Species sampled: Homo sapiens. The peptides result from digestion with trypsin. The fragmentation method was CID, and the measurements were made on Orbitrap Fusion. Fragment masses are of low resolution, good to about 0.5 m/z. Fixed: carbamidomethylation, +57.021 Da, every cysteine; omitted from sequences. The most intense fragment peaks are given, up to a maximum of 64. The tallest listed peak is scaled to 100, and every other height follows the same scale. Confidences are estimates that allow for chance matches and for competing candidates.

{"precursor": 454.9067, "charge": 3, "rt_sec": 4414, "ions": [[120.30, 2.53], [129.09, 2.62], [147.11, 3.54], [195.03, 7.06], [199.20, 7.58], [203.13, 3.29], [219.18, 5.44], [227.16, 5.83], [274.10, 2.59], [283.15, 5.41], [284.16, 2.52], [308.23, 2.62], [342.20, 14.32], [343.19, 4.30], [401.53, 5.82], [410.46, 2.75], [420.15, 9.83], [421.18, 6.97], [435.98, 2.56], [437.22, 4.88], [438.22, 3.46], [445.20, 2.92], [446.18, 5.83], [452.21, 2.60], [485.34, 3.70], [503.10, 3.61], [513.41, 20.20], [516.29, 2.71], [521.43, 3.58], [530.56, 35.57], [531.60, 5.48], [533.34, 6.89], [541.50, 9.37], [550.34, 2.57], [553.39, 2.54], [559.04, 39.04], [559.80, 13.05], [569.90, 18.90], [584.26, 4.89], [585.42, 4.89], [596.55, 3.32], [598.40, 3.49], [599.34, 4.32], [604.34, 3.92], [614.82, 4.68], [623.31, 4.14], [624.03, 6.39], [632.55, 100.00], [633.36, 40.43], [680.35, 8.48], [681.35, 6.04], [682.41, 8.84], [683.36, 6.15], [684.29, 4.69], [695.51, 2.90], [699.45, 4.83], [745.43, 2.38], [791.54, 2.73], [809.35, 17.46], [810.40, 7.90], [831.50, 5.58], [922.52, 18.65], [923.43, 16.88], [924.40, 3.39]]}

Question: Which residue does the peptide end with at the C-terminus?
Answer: It is lysine (K).

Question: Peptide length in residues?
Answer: 12 amino acid residues.

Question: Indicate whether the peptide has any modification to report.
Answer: No, none to report.

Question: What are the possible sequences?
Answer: VFGHLEFLSGEK
Match probability: 0.99

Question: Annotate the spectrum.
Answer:
129.09,y1-H2O
147.11,y1
219.18,a2
342.20,b6 2+
420.15,y4
530.56,y9 2+
533.34,y5
559.04,y10 2+
632.55,y11 2+
680.35,y6
809.35,y7
810.40,y7 M+1
922.52,y8

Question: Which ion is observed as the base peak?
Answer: The annotation at m/z 632.55 is y11 2+, which stands for the last 11 residues (FGHLEFLSGEK), charge 2+.

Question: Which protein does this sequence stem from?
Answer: Lysine-rich nucleolar protein 1 (KNOP1, Q1ED39), residues 103 to 114.

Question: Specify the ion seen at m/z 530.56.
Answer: m/z 530.56, ion y9 2+, the last 9 residues (HLEFLSGEK), charge 2+.

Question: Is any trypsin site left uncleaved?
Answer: No, none.